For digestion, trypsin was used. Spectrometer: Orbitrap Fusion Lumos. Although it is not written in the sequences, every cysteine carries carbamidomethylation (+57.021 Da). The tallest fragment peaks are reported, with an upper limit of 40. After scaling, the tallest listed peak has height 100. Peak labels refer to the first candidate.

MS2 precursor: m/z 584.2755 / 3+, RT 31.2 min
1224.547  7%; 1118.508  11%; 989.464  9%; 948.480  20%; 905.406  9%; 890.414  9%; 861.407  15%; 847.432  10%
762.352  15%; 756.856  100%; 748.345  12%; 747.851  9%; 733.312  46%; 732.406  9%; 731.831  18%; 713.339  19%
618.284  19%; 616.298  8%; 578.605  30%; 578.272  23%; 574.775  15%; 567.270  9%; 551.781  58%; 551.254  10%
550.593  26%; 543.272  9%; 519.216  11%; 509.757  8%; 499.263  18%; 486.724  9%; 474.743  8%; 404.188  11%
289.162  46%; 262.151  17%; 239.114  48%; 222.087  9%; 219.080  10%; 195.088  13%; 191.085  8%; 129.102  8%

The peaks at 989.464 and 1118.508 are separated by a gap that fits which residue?
With a residue mass of 129.043, glutamate (E) matches the gap of 129.044.

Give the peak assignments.
289.16 -> y2, 404.19 -> y3, 519.22 -> y4, 618.28 -> y5, 733.31 -> y6, 861.41 -> y7, 989.46 -> y8, 1118.51 -> y9, 616.30 -> y10(2+), 713.34 -> y12(2+), 756.86 -> y13(2+), 550.59 -> y14(3+), 239.11 -> b2, 762.35 -> b7, 890.41 -> b8, 509.76 -> b9(2+), 567.27 -> b10(2+), 731.83 -> b13(2+), 486.72 -> y8-17(2+), 747.85 -> y13-18(2+), 748.35 -> y13-17(2+), 578.27 -> parent-18(3+), 578.61 -> parent-17(3+), 195.09 -> int(GH)

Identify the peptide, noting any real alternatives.
THSGHLEQKDVDDNR (almost certain, 99%)